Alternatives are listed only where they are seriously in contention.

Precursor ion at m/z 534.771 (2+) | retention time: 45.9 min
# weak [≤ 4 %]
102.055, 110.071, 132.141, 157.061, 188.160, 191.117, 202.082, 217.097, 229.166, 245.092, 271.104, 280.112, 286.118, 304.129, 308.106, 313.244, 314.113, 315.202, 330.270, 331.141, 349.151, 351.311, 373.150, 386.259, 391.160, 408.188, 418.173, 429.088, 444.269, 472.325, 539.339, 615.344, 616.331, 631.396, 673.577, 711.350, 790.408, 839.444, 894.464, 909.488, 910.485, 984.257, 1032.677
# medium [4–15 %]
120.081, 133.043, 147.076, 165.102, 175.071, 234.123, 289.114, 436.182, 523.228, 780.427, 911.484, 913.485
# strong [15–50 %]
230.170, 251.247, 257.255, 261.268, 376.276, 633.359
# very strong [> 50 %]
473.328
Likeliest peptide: SSNFC[+57.0215]PK[+229.1629]
Posterior probability: 98%
Modified residues: carbamidomethylation on C5 and a TMT 6/10/11-plex tag on K7
Theoretical neutral mass: 1067.5273 Da
Bond coverage: 5 of 6
Protein: SCO-spondin (MGAL_10B040589, A0A8B6DPQ0)
Position in protein: 493-499
Species: Mytilus galloprovincialis
Precursor neutral mass: 1067.527 Da
Order not shown by the fragments: none
Interpreted peaks: 120.081 F immonium, 133.043 C(cam) immonium, 147.076 a2, 157.061 b2-H2O, 175.071 b2, 202.082 int. SN, 230.170 intact tag, 271.104 b3-H2O, 280.112 int. FC[+57.0215]-CO, 289.114 b3, 308.106 int. FC[+57.0215], 331.141 int. SNF-H2O, 349.151 int. SNF, 376.276 y1, 408.188 a4, 418.173 b4-H2O, 436.182 b4, 473.328 y2, 615.344 y3-H2O, 616.331 y3-NH3, 633.359 y3, 780.427 y4, 894.464 y5

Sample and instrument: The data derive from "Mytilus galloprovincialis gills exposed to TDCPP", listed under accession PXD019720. The sample derives from Mytilus galloprovincialis. Recorded for this sample: run type: fraction series; material: gills; mixed conditions: control, solvent control (acetone) and TDCPP 10 µg/L at 7 and 28 days; extract: high pH reversed-phase peptide fraction; fraction: fraction 3. Digestion enzyme: trypsin. Mass spectrometer: LTQ Orbitrap Elite.